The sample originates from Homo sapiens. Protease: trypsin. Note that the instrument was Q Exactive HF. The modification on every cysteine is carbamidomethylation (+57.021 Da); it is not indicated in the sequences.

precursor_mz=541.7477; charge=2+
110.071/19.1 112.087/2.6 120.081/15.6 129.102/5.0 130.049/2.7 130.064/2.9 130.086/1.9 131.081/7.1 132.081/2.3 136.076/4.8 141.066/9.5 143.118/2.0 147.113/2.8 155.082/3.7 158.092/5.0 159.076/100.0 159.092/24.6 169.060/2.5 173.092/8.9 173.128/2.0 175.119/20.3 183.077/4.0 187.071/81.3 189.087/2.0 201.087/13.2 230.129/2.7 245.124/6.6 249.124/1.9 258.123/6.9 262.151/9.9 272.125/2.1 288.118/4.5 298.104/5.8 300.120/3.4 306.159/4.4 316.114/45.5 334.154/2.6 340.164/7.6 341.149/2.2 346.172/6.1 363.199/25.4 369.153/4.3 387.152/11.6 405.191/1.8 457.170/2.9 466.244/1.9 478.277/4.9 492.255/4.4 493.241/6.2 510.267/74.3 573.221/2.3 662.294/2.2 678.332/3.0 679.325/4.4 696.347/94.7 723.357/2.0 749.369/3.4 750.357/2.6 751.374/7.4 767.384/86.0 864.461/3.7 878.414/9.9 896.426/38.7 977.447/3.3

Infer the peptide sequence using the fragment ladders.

The precursor's neutral mass is 1081.481 Da, given m/z 541.7477 and charge 2+.

y series from the C-terminal end, starting value H2O + H+ (19.018):
y1 175.119: +156.101 = R
y2 262.151: +87.032 = S
y3 363.199: +101.048 = T
y4 510.267: +147.068 = F
y5 696.347: +186.080 = W
y6 767.384: +71.037 = A
y7 896.426: +129.042 = E
Difference between MH+ and the last y ion: 186.06 = a gap that may be W, or A + D, or E + G (this step gives no order)

Start at 1.007 (a proton) and follow the b series from the N-terminus:
b? 187.071: +186.064 = a gap that may be W, or A + D, or E + G (this step gives no order)
b? 316.114: +129.043 = E
b? 387.152: +71.038 = A

From these steps alone: (186.064 Da)EAWFTSR.

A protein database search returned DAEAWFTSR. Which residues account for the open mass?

- DA: calculated 186.064, observed 186.064
Total: 1081.483 Da calculated, 1081.481 Da from the precursor.

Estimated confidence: 99%
Fragment annotation: 175.119 (y1) | 262.151 (y2) | 363.199 (y3) | 510.267 (y4) | 696.347 (y5) | 767.384 (y6) | 896.426 (y7) | 187.071 (b2) | 316.114 (b3) | 387.152 (b4) | 158.092 (y1-NH3) | 245.124 (y2-NH3) | 346.172 (y3-NH3) | 492.255 (y4-H2O) | 493.241 (y4-NH3) | 678.332 (y5-H2O) | 679.325 (y5-NH3) | 340.164 (y5-NH3++) | 749.369 (y6-H2O) | 750.357 (y6-NH3) | 878.414 (y7-H2O) | 169.060 (b2-H2O) | 298.104 (b3-H2O) | 159.076 (a2) | 288.118 (a3) | 173.092 (int(AE-CO)) | 183.077 (int(AE-H2O)) | 189.087 (int(TS)) | 201.087 (int(AE)) | 230.129 (int(AW-CO)) | 249.124 (int(FT)) | 258.123 (int(AW)) | 272.125 (int(AEA)) | 306.159 (int(WF-CO)) | 334.154 (int(WF)) | 405.191 (int(AWF)) | 112.087 (immonium R-NH3) | 120.081 (immonium F) | 159.092 (immonium W)